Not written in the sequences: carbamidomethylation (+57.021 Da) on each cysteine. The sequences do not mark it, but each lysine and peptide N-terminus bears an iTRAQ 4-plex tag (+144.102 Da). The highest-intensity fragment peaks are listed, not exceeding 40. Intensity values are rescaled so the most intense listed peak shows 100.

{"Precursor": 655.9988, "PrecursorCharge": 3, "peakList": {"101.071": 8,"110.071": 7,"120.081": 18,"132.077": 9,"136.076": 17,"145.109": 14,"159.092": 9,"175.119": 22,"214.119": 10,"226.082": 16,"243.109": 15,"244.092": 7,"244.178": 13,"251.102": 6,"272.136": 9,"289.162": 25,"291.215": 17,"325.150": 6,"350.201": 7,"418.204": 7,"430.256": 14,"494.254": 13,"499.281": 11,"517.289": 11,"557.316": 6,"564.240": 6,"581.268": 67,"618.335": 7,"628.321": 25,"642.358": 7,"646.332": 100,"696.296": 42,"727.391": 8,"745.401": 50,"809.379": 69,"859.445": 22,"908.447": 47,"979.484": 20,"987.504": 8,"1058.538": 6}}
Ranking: {"VWSEVNQAVLDYENR": "secure, 99%"}
Explained intensity: 88% | Cleavages seen: 14 of 14 | Protein: Glucose-induced degradation protein 8 homolog (Gid8, Q9D7M1) | Residues: 172-186 | Observed mass: 1964.975 Da | Stretches of unproven order: none
What each peak is:
101.071  imm Q
136.076  imm Y
145.109  tag ion
159.092  imm W
175.119  y1
214.119  internal VN
226.082  internal EN-H2O
243.109  internal NQ
244.092  internal EN
244.178  b1
272.136  y2-NH3
289.162  y2
418.204  y3
430.256  b2
499.281  b3-H2O
517.289  b3
564.240  y4-NH3
581.268  y4
618.335  a4
628.321  b4-H2O
646.332  b4
696.296  y5
727.391  b5-H2O
745.401  b5
809.379  y6
859.445  b6
908.447  y7
979.484  y8
987.504  b7
1058.538  b8

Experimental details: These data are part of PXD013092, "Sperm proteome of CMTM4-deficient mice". The specimen is from Mus musculus. Conditions of this sample: material: sperm; itraq mix: Cmtm4 knockout and wild type. Enzyme: trypsin. The experiment used Q Exactive as its mass spectrometer.